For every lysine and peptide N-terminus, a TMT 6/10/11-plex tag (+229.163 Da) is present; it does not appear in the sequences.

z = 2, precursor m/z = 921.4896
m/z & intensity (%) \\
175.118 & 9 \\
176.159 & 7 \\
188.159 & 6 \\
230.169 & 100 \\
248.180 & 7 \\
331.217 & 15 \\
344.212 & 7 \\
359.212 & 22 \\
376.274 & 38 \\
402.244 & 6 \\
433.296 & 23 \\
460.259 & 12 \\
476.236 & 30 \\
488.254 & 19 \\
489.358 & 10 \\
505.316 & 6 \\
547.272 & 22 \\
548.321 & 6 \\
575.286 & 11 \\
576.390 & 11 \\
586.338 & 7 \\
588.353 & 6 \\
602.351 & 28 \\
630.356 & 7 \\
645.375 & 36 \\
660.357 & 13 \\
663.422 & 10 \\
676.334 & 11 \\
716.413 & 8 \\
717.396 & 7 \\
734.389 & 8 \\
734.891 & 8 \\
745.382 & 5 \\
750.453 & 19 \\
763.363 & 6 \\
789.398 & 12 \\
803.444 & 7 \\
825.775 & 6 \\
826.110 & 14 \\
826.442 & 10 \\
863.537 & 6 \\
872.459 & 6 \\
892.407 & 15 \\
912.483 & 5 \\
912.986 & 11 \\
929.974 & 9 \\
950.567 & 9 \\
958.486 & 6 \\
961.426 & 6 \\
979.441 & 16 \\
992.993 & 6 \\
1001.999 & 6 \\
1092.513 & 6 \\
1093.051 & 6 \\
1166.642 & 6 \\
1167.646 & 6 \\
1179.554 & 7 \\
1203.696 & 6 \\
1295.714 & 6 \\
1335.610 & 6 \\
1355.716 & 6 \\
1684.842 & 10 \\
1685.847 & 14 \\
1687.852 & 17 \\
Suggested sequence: EESTSESLSSSLK 99%
Mods: only the fixed ones; Theoretical neutral mass: 1840.9671 Da; Precursor error: -1.4 ppm; Cleavages seen: 12 of 12; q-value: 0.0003; Protein: Microtubule-associated protein futsch (futsch, Q9W596); Position in protein: 4563-4575; Neutral mass: 1840.965 Da; Residues the ladder does not order: none
Fragment assignments:
y1+ 376.274
y2+ 489.358
y3+ 576.390
y4+ 663.422
y5+ 750.453
y6+ 863.537
y7+ 950.567
y9+ 1166.642
b1+ 359.212
b2+ 488.254
b3+ 575.286
b4+ 676.334
b5+ 763.363
b6+ 892.407
b7+ 979.441
b8+ 1092.513
b9+ 1179.554
b7-H2O+ 961.426
b11-H2O+ 1335.610
a1+ 331.217
a2+ 460.259
precursor-H2O++ 912.483
whole tag 230.169
precursor-H2O++ 13C 912.986
y9+ 13C 1167.646

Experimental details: The sample originates from Drosophila melanogaster. Sample details: run type: fraction series; strain: w1118; material: thorax (skeletal muscle), male; mixed conditions: age 1 week and 8 weeks; fraction: 3. The peptides result from digestion with trypsin. Instrument: Orbitrap Fusion, HCD.